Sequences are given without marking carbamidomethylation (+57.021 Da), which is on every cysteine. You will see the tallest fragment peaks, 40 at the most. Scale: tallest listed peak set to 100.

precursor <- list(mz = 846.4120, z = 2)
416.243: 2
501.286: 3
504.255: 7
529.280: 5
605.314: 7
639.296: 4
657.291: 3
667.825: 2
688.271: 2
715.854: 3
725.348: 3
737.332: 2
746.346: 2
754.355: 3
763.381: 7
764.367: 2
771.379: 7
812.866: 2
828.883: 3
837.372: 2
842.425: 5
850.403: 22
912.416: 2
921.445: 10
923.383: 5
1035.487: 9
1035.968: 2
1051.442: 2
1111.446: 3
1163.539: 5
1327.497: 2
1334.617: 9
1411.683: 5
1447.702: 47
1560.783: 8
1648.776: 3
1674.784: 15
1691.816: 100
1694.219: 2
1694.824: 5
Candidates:
1. MLIGNQNASGTTSQNR	firm
Chemical formula: C66H114N24O26S
Theoretical neutral mass: 1690.8057 Da
Cleavages seen: 11 of 15
Observed mass: 1690.809 Da
Stretches of unproven order: G10-T11, S13-R16
Fragment assignments: 501.286 is a5, 504.255 is y4, 529.280 is b5, 605.314 is y5, 639.296 is y12^2, 746.346 is y7-NH3, 754.355 is b7-NH3, 763.381 is y7, 771.379 is b7, 842.425 is b8, 850.403 is y8, 912.416 is b9-NH3, 921.445 is y9, 1035.487 is y10, 1163.539 is y11, 1334.617 is y13, 1447.702 is y14, 1560.783 is y15, 1691.816 is p

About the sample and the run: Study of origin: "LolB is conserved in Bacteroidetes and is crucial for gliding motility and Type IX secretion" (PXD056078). Organism: Flavobacterium johnsoniae. The enzyme used for digestion was trypsin. Recorded on timsTOF Pro.